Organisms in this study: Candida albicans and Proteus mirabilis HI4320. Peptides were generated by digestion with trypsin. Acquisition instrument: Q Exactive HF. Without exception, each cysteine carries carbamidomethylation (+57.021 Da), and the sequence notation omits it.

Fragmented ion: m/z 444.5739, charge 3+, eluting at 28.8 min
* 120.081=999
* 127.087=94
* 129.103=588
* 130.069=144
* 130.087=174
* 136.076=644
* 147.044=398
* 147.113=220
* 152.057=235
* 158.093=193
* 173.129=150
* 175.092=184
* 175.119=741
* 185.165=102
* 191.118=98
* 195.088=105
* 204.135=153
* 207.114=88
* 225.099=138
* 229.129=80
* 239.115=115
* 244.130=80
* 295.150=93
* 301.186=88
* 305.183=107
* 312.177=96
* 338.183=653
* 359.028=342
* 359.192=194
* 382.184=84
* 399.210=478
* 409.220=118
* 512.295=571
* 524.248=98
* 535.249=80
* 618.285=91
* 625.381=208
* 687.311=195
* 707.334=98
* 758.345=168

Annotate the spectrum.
{"y1 +R": 175.12, "y2 +H": 312.18, "y3 +S": 399.21, "y4 +I": 512.30, "y5 +I": 625.38, "b2 +KD": 244.13, "b5 +AGY": 535.25, "b7 +TA": 707.33, "y1-NH3": 158.09, "y2-NH3": 295.15, "y3-NH3": 382.18, "b6-H2O": 618.29, "internal ISH": 338.18, "Imm-Y": 136.08}

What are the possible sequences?
KDAGYTAIISHR (confidence 99%)

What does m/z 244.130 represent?
m/z 244.130 is identified as b2, representing the first 2 residues (KD), charge 1+.

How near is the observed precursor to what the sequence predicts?
The calculated m/z is 444.5737, so the error is +0.4 ppm.

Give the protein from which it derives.
Enolase (eno, B4EUF7, Proteus mirabilis), residues 361 to 372.

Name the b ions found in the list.
b2, b5 and b7.